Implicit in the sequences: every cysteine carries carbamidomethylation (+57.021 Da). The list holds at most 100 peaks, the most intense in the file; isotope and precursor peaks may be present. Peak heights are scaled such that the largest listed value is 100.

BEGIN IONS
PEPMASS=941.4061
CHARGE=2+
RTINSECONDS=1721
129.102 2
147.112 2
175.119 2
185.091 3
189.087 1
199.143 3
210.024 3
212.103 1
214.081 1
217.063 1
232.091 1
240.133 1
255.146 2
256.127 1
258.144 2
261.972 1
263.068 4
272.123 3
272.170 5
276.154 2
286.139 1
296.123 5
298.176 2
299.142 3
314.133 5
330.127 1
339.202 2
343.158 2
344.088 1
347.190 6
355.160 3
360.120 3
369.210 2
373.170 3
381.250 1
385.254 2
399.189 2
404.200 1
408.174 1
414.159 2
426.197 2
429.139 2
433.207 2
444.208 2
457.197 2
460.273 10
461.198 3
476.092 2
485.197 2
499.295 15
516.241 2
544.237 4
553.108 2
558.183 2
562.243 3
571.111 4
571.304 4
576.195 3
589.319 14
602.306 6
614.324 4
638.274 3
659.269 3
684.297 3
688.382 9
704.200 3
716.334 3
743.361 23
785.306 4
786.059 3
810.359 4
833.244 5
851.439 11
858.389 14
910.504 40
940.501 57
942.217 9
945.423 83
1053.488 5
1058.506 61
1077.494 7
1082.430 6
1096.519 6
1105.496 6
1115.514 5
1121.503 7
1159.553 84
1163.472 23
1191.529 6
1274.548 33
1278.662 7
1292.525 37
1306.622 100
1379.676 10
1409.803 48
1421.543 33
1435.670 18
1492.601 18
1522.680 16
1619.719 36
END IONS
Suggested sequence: M[+15.9949]DPSEFTISDEDNIPR
ID confidence: confident
Lower-ranked matches: none found
Formula: C78H120N20O32S | Matched intensity: 45% | Backbone bonds with an ion: 14 of 15 | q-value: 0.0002 | Protein: Ubiquitin-like 1-activating enzyme E1A (PPAR00522_LOCUS17357, A0A7S0VEH5) | Precursor neutral mass: 1880.798 Da | Residues whose order the peaks leave open: M1-D2
Identified fragments:
175.119: y1
185.091: int(PS)
255.146: y2-NH3
263.068: b2
272.170: y2
296.123: b3-CH4SO
314.133: int(PSE)
343.158: int(DNI)
360.120: b3
385.254: y3
429.139: b4-H2O
461.198: int(PSEF)
499.295: y4
558.183: b5-H2O
576.195: b5
614.324: y5
743.361: y6
858.389: y7
945.423: y8
1058.506: y9
1159.553: y10
1306.622: y11
1435.670: y12
1522.680: y13

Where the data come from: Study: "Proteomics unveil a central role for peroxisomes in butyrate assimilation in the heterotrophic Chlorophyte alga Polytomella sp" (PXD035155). Organism of origin: Polytomella sp. SAG 198.80. Experimental condition: strain: SAG 198.80; material: cells; medium: HAP medium with acetate (1 gC/L); time: exponential growth phase. The proteins underwent trypsin digestion. Which instrument? Q Exactive HF.